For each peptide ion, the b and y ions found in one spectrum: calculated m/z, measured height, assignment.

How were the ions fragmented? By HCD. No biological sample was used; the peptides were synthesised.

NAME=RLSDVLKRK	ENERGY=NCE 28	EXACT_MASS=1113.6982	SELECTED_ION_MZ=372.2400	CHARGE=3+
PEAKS
147.113 3% <y1> / 216.158 1% <y3^2+> / 270.192 3% <b2> / 272.700 10% <y4^2+> / 303.214 14% <y2> / 322.234 32% <y5^2+>
357.224 4% <b3> / 431.309 43% <y3> / 472.251 100% <b4> / 479.806 3% <y8^2+> / 484.804 3% <b8^2+> / 544.393 34% <y4>
571.320 32% <b5> / 643.461 1% <y5> / 684.404 4% <b6> / 812.499 1% <b7> / 845.520 1% <y7>

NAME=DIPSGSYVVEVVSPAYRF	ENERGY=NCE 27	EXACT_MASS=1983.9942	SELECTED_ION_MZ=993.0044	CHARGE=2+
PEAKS
229.118 3% <b2> / 322.187 3% <y2> / 470.225 1% <b5> / 485.251 1% <y3> / 556.288 1% <y4> / 557.257 2% <b6>
653.341 27% <y5> / 720.320 4% <b7> / 740.373 38% <y6> / 819.388 15% <b8> / 839.441 24% <y7> / 878.949 100% <y16^2+>
918.457 13% <b9> / 938.509 17% <y8> / 1047.499 4% <b10> / 1067.552 26% <y9> / 1146.568 4% <b11> / 1166.620 28% <y10>
1245.636 2% <b12> / 1265.689 12% <y11> / 1428.752 3% <y12>

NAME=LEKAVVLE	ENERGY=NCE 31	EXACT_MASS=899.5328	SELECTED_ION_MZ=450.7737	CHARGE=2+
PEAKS
148.060 100% <y1> / 243.134 15% <b2> / 261.145 50% <y2> / 320.705 2% <b6^2+> / 360.213 2% <y3> / 371.229 11% <b3>
442.266 52% <b4> / 541.334 49% <b5> / 640.403 61% <b6> / 658.413 12% <y6> / 753.487 7% <b7> / 787.456 7% <y7>

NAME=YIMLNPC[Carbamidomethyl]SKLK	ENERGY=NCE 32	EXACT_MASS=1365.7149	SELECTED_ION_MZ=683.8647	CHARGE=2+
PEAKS
147.113 17% <y1> / 260.197 8% <y2> / 277.155 100% <b2> / 366.707 4% <y6^2+> / 388.292 4% <y3> / 408.195 36% <b3>
423.729 8% <y7^2+> / 475.324 7% <y4> / 480.271 5% <y8^2+> / 521.279 5% <b4> / 545.791 32% <y9^2+> / 602.333 12% <y10^2+>
635.354 6% <y5> / 732.407 95% <y6> / 846.450 65% <y7> / 959.534 46% <y8> / 1090.575 89% <y9> / 1107.533 2% <b9>
1220.617 3% <b10>

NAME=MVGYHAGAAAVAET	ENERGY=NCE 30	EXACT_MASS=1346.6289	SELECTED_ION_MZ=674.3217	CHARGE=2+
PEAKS
120.066 14% <y1> / 249.108 10% <y2> / 288.138 2% <b3> / 320.145 6% <y3> / 419.214 2% <y4> / 429.700 6% <b9^2+>
449.225 2% <y10^2+> / 465.219 32% <b10^2+> / 514.753 14% <b11^2+> / 550.271 5% <b12^2+> / 588.260 7% <b5> / 659.297 9% <b6>
716.318 4% <b7> / 787.356 13% <b8> / 858.393 23% <b9> / 897.442 3% <y10> / 929.430 100% <b10> / 1028.498 56% <b11>
1099.535 32% <b12> / 1117.527 3% <y12> / 1228.578 3% <b13>

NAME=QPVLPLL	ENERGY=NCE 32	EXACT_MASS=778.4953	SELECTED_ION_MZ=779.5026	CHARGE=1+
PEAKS
226.119 18% <b2> / 245.186 14% <y2> / 325.187 56% <b3> / 342.239 100% <y3> / 438.271 36% <b4> / 455.323 24% <y4>
535.324 3% <b5> / 648.408 9% <b6> / 651.444 3% <y6>

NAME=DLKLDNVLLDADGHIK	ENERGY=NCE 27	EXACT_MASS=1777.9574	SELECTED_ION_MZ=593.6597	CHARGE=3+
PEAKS
147.113 5% <y1> / 229.118 8% <b2> / 260.197 3% <y2> / 320.674 3% <y6^2+> / 350.187 5% <b6^2+> / 357.213 2% <b3>
378.188 6% <y7^2+> / 397.256 2% <y3> / 399.721 14% <b7^2+> / 434.730 21% <y8^2+> / 454.277 12% <y4> / 456.263 11% <b8^2+>
470.297 3% <b4> / 491.272 11% <y9^2+> / 512.805 2% <b9^2+> / 569.304 14% <y5> / 570.319 22% <b10^2+> / 585.324 4% <b5>
640.341 31% <y6> / 655.341 1% <y12^2+> / 699.367 46% <b6> / 711.883 5% <y13^2+> / 755.368 100% <y7> / 760.391 4% <b14^2+>
775.930 9% <y14^2+> / 798.436 86% <b7> / 816.933 2% <b15^2+> / 868.452 93% <y8> / 911.520 30% <b8> / 981.536 17% <y9>
1024.604 1% <b9> / 1139.631 1% <b10>